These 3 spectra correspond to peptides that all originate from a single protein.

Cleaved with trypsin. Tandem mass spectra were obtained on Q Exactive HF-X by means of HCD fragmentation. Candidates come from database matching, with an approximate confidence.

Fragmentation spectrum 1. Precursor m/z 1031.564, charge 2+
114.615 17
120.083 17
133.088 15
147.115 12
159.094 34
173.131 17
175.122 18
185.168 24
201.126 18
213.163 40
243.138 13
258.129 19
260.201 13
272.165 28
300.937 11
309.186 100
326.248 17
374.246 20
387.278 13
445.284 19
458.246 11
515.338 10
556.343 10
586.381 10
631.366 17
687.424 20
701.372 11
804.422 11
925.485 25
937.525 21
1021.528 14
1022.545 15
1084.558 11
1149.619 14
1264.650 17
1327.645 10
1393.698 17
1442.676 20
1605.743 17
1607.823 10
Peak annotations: 120.083 F immonium, 147.115 y_1+, 159.094 W immonium, 185.168 a_2+, 213.163 b_2+, 243.138 int LE, 258.129 int WA, 260.201 y_2+, 326.248 b_3+, 374.246 y_3+, 445.284 y_4+, 556.343 b_5+, 631.366 y_5+, 804.422 y_13++, 925.485 y_15++, 1021.528 y_8+, 1149.619 y_9+, 1264.650 y_10+, 1393.698 y_11+, 1607.823 y_13+
Call: IVLETLEDKNFEWANLK 0.99
Apparently also in the isolation window: TVAWYDNEM(ox)SYTAQLVR, 2+, precursor 1032.00. Ions: 175.122 y_1+, 201.126 b_2+, 272.165 b_3+, 387.278 y_3+, 458.246 b_4+, 515.338 y_4+, 687.424 y_6+, 937.525 y_8+, 1084.558 y_9+, 1327.645 y_11+, 1442.676 y_12+, 1605.743 y_13+

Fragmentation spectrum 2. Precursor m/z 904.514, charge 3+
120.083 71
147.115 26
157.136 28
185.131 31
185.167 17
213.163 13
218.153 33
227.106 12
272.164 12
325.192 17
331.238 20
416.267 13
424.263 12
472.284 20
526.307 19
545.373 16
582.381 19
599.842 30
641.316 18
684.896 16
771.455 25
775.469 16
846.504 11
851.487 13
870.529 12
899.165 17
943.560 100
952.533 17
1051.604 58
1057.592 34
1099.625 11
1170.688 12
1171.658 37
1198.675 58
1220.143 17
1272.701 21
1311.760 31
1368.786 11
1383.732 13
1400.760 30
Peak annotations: 120.083 F immonium, 147.115 y_1+, 157.136 int LA-CO, 185.131 int LA, 185.167 a_2+, 213.163 b_2+, 218.153 y_2+, 331.238 y_3+, 472.284 y_9++, 526.307 b_10++, 545.373 y_5+, 582.381 b_5+, 599.842 b_11++, 684.896 b_13++, 775.469 y_7+, 846.504 y_8+, 851.487 b_8+, 943.560 y_9+, 952.533 b_9+, 1051.604 b_10+, 1171.658 y_11+, 1198.675 b_11+, 1272.701 y_12+, 1311.760 b_12+, 1368.786 b_13+, 1383.732 y_14-NH3+, 1400.760 y_14+
Call: LVNVRPGDTVFIGATNNPATETLLAK 0.99

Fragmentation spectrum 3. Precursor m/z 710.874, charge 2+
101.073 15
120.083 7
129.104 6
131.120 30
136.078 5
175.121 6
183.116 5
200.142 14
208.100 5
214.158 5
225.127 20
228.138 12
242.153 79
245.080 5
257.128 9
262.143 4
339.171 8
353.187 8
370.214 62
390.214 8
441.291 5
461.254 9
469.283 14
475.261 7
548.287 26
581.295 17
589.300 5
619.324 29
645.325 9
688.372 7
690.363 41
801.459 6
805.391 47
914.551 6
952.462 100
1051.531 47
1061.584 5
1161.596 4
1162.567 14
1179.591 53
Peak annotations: 101.073 Q immonium, 120.083 F immonium, 175.121 y_1+, 200.142 int QV-CO, 214.158 a_2+, 225.127 b_2-NH3+, 228.138 int QV, 242.153 b_2+, 257.128 int QQ, 353.187 b_3-NH3+, 370.214 b_3+, 390.214 y_3+, 441.291 a_4+, 461.254 y_4+, 469.283 b_4+, 548.287 y_5+, 581.295 y_11-H2O++, 619.324 y_6+, 645.325 y_12-H2O++, 690.363 y_7+, 805.391 y_8+, 952.462 y_9+, 1051.531 y_10+, 1162.567 y_11-NH3+, 1179.591 y_11+
Call: LQQVFDAASATNR 0.99
Apparently also in the isolation window: TSTAM(ox)LIVNPSSGK, 2+, precursor 711.38. Ions: 475.261 y_5+, 589.300 y_6+, 688.372 y_7+, 801.459 y_8+, 1061.584 y_10+

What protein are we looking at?
Ribonuclease J (rnjB, A0A1D2KR52, Brochothrix thermosphacta).

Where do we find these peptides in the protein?
LQQVFDAASATNR (240-252), LVNVRPGDTVFIGATNNPATETLLAK (321-346), IVLETLEDKNFEWANLK (513-529).

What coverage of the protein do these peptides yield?
Sequence coverage is 10% (56 of 558 residues).